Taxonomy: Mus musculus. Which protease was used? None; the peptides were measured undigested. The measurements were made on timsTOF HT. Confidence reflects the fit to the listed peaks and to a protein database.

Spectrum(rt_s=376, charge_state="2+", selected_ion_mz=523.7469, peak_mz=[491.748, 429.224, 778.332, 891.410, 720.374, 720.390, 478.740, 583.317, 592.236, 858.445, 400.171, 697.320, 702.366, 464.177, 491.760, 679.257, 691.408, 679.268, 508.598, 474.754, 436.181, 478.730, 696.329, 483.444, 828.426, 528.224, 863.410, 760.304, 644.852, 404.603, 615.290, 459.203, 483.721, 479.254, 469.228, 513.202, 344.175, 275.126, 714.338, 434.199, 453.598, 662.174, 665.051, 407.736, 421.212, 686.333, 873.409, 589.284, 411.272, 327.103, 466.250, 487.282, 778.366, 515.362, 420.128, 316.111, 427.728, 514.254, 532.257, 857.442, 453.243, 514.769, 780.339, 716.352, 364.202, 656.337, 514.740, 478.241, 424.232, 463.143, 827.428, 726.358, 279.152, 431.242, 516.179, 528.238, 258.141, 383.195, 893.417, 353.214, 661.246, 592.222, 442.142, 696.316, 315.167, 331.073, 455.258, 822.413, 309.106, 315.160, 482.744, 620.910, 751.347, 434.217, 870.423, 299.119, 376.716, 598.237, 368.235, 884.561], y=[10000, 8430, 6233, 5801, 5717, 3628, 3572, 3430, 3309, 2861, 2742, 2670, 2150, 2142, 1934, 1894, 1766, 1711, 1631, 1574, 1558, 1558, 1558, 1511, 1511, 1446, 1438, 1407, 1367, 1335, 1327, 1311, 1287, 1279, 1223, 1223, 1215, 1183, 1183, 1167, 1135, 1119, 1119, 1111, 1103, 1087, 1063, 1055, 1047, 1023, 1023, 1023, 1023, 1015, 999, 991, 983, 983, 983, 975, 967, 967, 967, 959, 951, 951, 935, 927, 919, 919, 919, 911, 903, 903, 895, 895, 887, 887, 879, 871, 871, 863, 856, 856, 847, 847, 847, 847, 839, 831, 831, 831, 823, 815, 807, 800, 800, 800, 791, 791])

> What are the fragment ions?
* 368.235 = y3
* 455.258 = y4
* 583.317 = y5
* 720.374 = y6
* 857.442 = y7
* 429.224 = y7^2+
* 464.177 = b3
* 592.236 = b4
* 679.257 = b5
* 778.332 = b6
* 891.410 = b7
* 702.366 = y6-H2O
* 309.106 = b2-H2O
* 400.171 = b3-CH4SO
* 661.246 = b5-H2O
* 714.338 = b6-CH4SO
* 760.304 = b6-H2O
* 873.409 = b7-H2O
* 299.119 = a2
* 436.181 = a3
* 491.748 = parent-CH4SO^2+
* 514.740 = parent-H2O^2+
* 315.167 = int QSV

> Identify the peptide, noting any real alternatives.
[Acetyl]-M[Oxidation]HHQSVLH
Posterior probability: 99%

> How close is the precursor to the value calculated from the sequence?
Calculated m/z 523.7455 implies an error of +2.8 ppm.

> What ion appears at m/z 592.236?
The identity of the m/z 592.236 peak is b4: the first 4 residues (MHHQ), charge 1+.